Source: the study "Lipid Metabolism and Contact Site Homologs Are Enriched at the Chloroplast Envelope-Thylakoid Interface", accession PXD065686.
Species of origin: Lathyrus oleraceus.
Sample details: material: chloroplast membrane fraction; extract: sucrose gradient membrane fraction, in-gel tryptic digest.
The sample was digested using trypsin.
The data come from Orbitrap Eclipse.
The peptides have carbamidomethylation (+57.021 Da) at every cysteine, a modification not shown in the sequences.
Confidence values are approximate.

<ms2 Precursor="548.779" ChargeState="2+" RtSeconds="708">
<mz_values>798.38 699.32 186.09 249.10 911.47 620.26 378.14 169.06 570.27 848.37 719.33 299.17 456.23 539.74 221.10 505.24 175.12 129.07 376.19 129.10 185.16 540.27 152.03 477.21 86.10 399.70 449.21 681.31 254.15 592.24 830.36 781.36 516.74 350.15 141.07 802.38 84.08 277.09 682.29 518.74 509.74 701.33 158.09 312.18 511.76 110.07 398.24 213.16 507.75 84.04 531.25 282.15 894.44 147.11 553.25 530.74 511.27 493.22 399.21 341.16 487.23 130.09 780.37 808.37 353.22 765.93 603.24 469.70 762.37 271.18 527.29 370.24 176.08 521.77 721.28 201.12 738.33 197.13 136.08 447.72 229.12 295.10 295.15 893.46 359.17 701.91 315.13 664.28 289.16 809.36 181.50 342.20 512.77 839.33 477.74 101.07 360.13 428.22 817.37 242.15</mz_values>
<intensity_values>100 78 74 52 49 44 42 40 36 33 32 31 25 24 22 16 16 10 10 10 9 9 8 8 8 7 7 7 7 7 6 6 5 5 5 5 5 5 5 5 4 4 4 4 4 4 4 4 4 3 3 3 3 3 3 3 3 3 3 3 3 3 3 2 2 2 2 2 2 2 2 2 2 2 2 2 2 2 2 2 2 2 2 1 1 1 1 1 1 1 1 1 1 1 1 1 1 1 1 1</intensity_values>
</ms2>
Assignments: 175.12 is y1 | 312.18 is y2 | 399.21 is y3 | 456.23 is y4 | 570.27 is y5 | 699.32 is y6 | 798.38 is y7 | 399.70 is y7(2+) | 911.47 is y8 | 186.09 is b2 | 299.17 is b3 | 398.24 is b4 | 527.29 is b5 | 295.15 is y2-NH3 | 553.25 is y5-NH3 | 681.31 is y6-H2O | 682.29 is y6-NH3 | 341.16 is y6-H2O(2+) | 780.37 is y7-H2O | 781.36 is y7-NH3 | 893.46 is y8-H2O | 894.44 is y8-NH3 | 447.72 is y8-NH3(2+) | 511.27 is y9-H2O(2+) | 511.76 is y9-NH3(2+) | 169.06 is b2-NH3 | 282.15 is b3-NH3 | 158.09 is a2 | 271.18 is a3 | 370.24 is a4 | 540.27 is p-NH3(2+) | 185.16 is int(IV-CO) | 201.12 is int(VE-CO) | 213.16 is int(IV) | 229.12 is int(VE) | 242.15 is int(QI) | 342.20 is int(IVE) | 84.04 is Imm-E-H2O | 86.10 is Imm-L/I | 101.07 is Imm-Q | 110.07 is Imm-H
Sequences that fit:
#1 GQIVENGSHR, probability 0.99
PTMs: none | Calculated mass: 1095.5421 Da | Intensity explained: 56% | Taxon: Pisum sativum | Observed mass: 1095.543 Da | Order not fixed by the main ion series: G1-Q2